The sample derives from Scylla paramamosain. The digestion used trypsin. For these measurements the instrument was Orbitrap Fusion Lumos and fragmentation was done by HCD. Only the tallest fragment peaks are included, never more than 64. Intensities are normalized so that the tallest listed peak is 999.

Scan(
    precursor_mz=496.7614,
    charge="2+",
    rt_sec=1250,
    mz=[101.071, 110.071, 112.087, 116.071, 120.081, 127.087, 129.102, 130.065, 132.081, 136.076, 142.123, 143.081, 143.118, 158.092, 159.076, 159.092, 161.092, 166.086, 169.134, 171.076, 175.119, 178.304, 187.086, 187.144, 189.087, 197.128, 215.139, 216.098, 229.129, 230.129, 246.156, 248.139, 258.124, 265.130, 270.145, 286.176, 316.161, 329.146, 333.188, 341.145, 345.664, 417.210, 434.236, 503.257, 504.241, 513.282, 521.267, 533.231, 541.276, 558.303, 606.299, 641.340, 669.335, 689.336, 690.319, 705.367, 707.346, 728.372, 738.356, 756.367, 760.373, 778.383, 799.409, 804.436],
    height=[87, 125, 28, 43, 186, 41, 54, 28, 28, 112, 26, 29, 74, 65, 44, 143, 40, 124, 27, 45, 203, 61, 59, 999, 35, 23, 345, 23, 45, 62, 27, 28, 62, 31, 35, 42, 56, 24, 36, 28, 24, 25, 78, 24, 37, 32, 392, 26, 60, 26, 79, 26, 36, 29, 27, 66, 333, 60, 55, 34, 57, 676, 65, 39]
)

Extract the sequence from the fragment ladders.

Precursor m/z 496.7614, charge 2+, neutral mass 991.508 Da.

y series (read from the C-terminus; start 19.018, water plus a proton):
y1 175.119: +156.101 = R
y2 246.156: +71.037 = A
y3 333.188: +87.032 = S
y4 434.236: +101.048 = T
y5 521.267: +87.031 = S
y6 707.346: +186.079 = W
y7 778.383: +71.037 = A
Step from the last y ion to MH+: 214.13 = a mass that would fit L/I + T

b series from the N-terminal end, starting value H+ (1.007):
b2 215.139: +214.132 = a mass that would fit L/I + T
b3 286.176: +71.037 = A

From these steps alone: [gap 214.132]AWSTSAR.

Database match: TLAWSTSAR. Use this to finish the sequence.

Gap 214.132 -> TL (214.132)
The peptide's calculated mass is 991.509 Da.

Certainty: near certain
Assigned peaks:
112.087 imm(R-NH3)
158.092 y1-NH3+
159.076 internal SA
159.092 imm(W)
161.092 internal ST-CO
171.076 internal ST-H2O
175.119 y1+
187.144 a2+
189.087 internal ST
197.128 b2-H2O+
215.139 b2+
229.129 y2-NH3+
230.129 internal AW-CO
246.156 y2+
258.124 internal AW
286.176 b3+
316.161 y3-NH3+
333.188 y3+
345.664 y6-NH3++
417.210 y4-NH3+
434.236 y4+
503.257 y5-H2O+
504.241 y5-NH3+
521.267 y5+
541.276 b5-H2O+
689.336 y6-H2O+
690.319 y6-NH3+
707.346 y6+
760.373 y7-H2O+
778.383 y7+